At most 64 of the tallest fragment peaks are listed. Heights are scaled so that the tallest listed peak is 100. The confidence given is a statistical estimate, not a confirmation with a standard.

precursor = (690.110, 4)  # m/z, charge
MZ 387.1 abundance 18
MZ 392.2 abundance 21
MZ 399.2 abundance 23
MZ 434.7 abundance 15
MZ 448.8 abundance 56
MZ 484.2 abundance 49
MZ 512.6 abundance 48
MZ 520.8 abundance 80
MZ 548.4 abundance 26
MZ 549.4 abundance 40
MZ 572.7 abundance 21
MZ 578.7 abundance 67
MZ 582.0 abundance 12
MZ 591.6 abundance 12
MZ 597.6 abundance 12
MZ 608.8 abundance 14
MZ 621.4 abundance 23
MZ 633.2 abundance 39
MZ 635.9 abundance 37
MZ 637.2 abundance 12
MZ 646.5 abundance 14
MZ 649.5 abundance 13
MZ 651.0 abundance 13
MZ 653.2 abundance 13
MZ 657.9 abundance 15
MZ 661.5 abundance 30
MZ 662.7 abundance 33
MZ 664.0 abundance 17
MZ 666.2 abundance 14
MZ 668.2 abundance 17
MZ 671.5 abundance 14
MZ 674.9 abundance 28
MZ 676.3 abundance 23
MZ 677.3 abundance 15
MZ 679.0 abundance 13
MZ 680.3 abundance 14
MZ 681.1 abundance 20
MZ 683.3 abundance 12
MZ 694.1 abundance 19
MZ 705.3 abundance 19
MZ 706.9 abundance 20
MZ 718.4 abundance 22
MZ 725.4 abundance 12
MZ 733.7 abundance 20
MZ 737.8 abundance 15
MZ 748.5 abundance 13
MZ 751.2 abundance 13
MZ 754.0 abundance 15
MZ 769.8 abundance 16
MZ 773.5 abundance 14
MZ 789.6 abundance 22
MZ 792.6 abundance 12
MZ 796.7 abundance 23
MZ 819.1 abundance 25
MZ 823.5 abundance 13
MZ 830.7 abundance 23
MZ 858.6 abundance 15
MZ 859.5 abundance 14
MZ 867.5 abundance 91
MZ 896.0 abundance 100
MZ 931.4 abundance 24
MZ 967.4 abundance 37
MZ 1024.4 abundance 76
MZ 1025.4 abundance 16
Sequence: not identified

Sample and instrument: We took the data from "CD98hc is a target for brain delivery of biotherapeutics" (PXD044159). The sample derives from Homo sapiens. For digestion, trypsin was used. Acquisition details: instrument Orbitrap Fusion, fragmentation CID. Fragments were measured at unit resolution, so match them within 0.5 m/z.